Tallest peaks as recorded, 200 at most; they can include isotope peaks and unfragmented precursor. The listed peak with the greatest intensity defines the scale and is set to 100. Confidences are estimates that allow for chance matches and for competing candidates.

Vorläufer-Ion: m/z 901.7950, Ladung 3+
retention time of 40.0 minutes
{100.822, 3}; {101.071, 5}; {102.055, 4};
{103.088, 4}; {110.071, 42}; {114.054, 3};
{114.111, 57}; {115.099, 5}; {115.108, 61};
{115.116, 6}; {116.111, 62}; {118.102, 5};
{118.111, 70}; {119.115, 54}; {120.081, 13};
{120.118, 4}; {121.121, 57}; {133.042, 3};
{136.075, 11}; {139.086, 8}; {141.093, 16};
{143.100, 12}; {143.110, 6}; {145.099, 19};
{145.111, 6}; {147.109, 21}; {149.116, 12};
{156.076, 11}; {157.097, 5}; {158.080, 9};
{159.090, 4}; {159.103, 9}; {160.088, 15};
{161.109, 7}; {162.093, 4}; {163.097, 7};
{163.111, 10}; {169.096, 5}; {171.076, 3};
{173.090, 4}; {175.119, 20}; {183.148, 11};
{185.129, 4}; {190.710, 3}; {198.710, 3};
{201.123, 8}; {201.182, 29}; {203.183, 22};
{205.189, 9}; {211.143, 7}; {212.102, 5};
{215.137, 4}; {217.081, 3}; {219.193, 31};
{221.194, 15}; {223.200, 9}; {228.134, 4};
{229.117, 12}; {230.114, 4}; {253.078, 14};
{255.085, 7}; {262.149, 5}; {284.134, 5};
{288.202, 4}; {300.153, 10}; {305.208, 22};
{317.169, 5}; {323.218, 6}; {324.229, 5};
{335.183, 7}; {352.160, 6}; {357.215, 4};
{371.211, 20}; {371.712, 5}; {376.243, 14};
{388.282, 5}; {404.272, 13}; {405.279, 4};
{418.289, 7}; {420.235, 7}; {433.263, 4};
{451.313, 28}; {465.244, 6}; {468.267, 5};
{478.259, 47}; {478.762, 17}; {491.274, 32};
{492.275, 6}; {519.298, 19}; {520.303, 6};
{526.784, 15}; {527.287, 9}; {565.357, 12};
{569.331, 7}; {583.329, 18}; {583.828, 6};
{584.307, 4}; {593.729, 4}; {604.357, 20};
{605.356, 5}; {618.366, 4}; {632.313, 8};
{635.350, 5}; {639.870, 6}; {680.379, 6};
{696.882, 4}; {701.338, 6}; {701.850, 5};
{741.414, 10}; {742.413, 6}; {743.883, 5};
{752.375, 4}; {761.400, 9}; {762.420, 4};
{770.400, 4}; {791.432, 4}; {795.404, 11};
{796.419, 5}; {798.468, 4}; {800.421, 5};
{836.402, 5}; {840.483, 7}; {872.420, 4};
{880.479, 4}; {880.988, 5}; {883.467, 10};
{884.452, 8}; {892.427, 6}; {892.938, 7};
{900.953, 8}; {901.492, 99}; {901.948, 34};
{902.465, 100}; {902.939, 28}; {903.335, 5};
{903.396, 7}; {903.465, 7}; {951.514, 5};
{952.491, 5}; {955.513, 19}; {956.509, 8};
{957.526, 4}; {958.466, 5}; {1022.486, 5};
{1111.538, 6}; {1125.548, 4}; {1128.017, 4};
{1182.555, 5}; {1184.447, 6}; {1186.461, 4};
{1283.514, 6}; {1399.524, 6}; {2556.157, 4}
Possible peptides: {"[+304.2054]-ADIHVDPILNEAC[+57.0215]GVDDNK[+304.2054]": "near certain"}
Mods: an iTRAQ 8-plex tag on the N-terminus, carbamidomethylation on C13 and an iTRAQ 8-plex tag on K19
Chemical formula: C101[13C]14H187N31[15N]2O39S
Share of listed intensity explained: 44%
Taxon: Penaeus vannamei
Residues whose order the peaks leave open: G14-V15
Ion assignments:
102.055 imm(E)
110.071 imm(H)
114.111 reporter ion
115.108 reporter ion
115.116 reporter ion
116.111 reporter ion
118.102 reporter ion
118.111 reporter ion
119.115 reporter ion
120.118 reporter ion
121.121 reporter ion
133.042 imm(C(cam))
305.208 whole tag
352.160 HVD internal
371.211 b4++
371.712 b4++ isotope
376.243 b1+
451.313 y1+
465.244 DIHV internal
478.259 b6++
478.762 b6++ isotope
491.274 b2+
492.275 b2+ isotope
526.784 b7++
527.287 b7++ isotope
565.357 y2+
583.329 b8++
583.828 b8++ isotope
604.357 b3+
605.356 b3+ isotope
639.870 b9++
680.379 y3+
696.882 b10++
741.414 b4+
742.413 b4+ isotope
761.400 b11++
795.404 y4+
840.483 b5+
951.514 y6+
955.513 b6+
956.509 b6+ isotope
1111.538 y7+
1182.555 y8+

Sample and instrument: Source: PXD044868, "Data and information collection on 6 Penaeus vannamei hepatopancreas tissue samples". Sampled organism(s): Penaeus vannamei. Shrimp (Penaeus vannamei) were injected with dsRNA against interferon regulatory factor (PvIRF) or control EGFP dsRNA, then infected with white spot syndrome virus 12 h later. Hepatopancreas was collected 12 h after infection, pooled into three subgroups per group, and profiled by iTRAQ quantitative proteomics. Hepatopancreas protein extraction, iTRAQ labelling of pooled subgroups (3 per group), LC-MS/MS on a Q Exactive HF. Sample details: material: hepatopancreas; treatment: white spot syndrome virus infection; time: 12 h post infection. Proteins were digested with trypsin. MS instrument: Q Exactive HF.